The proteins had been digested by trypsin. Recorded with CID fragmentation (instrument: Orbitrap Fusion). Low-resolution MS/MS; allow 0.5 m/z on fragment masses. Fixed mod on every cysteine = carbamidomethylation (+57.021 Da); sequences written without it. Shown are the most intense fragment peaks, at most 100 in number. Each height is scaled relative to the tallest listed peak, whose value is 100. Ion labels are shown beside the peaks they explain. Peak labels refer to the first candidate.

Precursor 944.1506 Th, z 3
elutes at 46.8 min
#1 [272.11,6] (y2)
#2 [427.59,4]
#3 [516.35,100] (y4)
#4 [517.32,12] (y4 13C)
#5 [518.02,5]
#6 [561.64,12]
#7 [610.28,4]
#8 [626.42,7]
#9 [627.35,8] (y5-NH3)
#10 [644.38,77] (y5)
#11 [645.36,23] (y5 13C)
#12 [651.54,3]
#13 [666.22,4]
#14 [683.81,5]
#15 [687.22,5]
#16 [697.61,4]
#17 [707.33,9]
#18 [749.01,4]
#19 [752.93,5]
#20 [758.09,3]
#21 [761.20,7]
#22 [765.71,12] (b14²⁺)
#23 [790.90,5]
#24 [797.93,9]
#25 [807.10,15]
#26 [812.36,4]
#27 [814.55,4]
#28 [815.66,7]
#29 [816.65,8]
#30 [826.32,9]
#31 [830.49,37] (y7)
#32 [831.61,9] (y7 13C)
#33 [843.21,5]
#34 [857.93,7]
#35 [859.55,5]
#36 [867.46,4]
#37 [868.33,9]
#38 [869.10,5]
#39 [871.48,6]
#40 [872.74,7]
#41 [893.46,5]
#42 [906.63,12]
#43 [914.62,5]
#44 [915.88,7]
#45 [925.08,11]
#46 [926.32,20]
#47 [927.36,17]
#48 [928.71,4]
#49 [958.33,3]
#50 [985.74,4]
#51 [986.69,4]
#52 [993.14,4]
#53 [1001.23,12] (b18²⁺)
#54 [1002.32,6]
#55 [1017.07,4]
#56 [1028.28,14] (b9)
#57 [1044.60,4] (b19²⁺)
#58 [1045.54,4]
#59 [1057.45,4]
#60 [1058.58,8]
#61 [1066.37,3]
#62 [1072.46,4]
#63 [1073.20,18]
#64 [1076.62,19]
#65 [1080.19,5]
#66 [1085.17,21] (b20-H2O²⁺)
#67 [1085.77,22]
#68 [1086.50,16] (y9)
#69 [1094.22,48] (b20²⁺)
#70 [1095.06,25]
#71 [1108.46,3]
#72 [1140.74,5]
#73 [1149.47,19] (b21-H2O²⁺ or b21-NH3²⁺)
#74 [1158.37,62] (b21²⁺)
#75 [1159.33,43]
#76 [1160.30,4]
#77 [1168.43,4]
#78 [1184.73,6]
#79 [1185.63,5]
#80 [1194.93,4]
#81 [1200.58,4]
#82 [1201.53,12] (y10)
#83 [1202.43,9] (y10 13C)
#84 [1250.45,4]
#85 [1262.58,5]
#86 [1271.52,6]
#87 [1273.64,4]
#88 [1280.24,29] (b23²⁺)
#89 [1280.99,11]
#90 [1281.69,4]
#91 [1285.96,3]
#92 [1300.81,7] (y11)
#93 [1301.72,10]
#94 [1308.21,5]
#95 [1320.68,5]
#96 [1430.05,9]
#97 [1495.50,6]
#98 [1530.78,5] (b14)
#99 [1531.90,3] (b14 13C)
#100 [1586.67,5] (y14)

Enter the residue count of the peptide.
A total of 25 residues.

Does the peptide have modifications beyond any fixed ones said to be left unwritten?
None to report.

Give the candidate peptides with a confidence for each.
SVTEQQKNLSESAQVDQQSVQPFPR (confidence 99%)

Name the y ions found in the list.
y2, y4, y5, y7, y9, y10, y11 and y14.